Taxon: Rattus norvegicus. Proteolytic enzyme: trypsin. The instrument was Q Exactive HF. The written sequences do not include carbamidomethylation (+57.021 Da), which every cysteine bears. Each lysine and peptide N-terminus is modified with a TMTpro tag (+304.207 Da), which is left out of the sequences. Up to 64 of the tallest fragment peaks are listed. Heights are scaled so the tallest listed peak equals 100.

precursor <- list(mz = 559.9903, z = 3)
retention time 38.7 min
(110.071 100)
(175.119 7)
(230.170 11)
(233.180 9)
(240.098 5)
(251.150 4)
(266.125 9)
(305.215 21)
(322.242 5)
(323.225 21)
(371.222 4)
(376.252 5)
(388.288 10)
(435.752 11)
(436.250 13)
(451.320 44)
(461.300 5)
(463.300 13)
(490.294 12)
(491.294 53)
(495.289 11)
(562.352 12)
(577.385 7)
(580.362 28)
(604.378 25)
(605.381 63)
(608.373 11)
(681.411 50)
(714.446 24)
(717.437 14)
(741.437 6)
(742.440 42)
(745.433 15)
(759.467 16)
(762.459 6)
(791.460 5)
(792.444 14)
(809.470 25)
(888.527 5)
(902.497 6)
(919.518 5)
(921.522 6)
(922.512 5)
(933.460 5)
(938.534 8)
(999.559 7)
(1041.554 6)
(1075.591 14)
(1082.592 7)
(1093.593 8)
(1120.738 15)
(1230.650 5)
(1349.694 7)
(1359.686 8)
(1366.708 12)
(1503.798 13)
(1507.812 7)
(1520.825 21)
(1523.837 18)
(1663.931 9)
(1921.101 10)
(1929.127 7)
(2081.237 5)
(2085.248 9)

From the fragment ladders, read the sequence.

The precursor's neutral mass is 1676.949 Da, given m/z 559.9903 and charge 3+.

y-ion ladder, read starting at the C-terminus, from H2O plus a proton (19.018):
y1 451.320: +432.302 = K(+304.21)
y2 580.362: +129.042 = E
y3 681.411: +101.049 = T
y4 809.470: +128.059 = Q
Remaining mass between the last y ion and MH+: 868.49 = a gap (residues unknown)

The b ions, taken from the N-terminus, build up from a proton (1.007):
b1 491.294: +490.287 = W with the terminal +304.21
b2 604.378: +113.084 = L/I
b3 741.437: +137.059 = H

Given the precursor mass, the b ion at 741.437 and the y ion at 809.470 break bonds that are 128.06 apart: Q

WLHQQTEK matches; calculated mass 1676.950 Da. These steps cannot tell L from I.

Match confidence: 99%
Fragment annotation: 110.071: immonium H | 251.150: internal LH | 266.125: internal HQ | 305.215: intact tag | 371.222: b3 2+ | 451.320: y1 | 463.300: a1 | 491.294: b1 | 562.352: y2-H2O | 580.362: y2 | 604.378: b2 | 681.411: y3 | 741.437: b3 | 791.460: y4-H2O | 792.444: y4-NH3 | 809.470: y4 | 919.518: y5-H2O